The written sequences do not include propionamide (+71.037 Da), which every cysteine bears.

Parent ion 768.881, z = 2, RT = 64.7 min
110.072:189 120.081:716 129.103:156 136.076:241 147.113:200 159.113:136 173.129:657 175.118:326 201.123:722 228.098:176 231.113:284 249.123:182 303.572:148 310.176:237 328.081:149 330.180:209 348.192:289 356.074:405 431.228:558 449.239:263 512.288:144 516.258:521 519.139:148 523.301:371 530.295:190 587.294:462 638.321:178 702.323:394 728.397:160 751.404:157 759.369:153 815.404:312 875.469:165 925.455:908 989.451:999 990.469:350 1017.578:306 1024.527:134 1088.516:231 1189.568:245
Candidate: SIFTVCLDAPM[+15.9949]PR (very high)
Molecular formula: C67H109N17O20S2
Theoretical neutral mass: 1535.7476 Da
Taxon: Bos taurus
Observed mass: 1535.747 Da
Fragment assignments:
110.072 189 unknown
120.081 716 immonium F
129.103 156 unknown
136.076 241 unknown
147.113 200 unknown
159.113 136 unknown
173.129 657 a2
175.118 326 y1
201.123 722 b2
228.098 176 unknown
231.113 284 internal FT-18
249.123 182 internal FT
303.572 148 unknown
310.176 237 unknown
328.081 149 unknown
330.180 209 b3-18
348.192 289 b3
356.074 405 unknown
431.228 558 b4-18
449.239 263 b4
512.288 144 unknown
516.258 521 y4
519.139 148 unknown
523.301 371 y5-64
530.295 190 b5-18
587.294 462 y5
638.321 178 y6-64
702.323 394 y6
728.397 160 unknown
751.404 157 y7-64
759.369 153 unknown
815.404 312 y7
875.469 165 unknown
925.455 908 y8-64
989.451 999 y8
990.469 350 unknown
1017.578 306 unknown
1024.527 134 y9-64
1088.516 231 y9
1189.568 245 y10

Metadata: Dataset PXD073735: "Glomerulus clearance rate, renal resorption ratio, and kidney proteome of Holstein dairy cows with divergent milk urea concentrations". Sample source (organism): Bos taurus. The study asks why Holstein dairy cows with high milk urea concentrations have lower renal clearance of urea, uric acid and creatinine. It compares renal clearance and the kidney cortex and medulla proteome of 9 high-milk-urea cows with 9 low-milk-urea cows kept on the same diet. Proteins were cut into peptides with trypsin. The spectra were recorded on Q Exactive HF.